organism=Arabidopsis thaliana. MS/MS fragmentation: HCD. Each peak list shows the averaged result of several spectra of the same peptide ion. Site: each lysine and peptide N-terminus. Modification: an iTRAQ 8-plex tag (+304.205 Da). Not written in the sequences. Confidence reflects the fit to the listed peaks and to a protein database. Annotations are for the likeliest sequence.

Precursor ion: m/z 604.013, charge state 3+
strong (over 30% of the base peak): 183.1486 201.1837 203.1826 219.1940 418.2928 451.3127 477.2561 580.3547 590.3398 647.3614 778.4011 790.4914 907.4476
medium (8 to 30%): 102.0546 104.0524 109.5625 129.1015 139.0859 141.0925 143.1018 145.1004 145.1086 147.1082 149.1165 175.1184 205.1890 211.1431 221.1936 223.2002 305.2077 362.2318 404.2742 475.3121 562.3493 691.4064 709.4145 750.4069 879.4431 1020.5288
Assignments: 451.3127 = y1+, 580.3547 = y2+, 790.4914 = y4+, 362.2318 = b1+, 477.2561 = b2+, 590.3398 = b3+, 647.3614 = b4+, 778.4011 = b5+, 907.4476 = b6+, 1020.5288 = b7+, 562.3493 = a3+, 750.4069 = a5+, 879.4431 = a6+, 183.1486 = internal-IP-CO, 211.1431 = internal-IP, 102.0546 = imm. E, 104.0524 = imm. M, 305.2077 = intact tag
Call: GDLGMEIPIEK (firm)
PTMs: only the fixed ones
Formula: C66[13C]14H136N18[15N]2O24S
Calculated monoisotopic mass: 1809.0167 Da
Bond coverage: 9 of 10
From protein: Probable pyruvate kinase, cytosolic isozyme (At4g26390, O65595)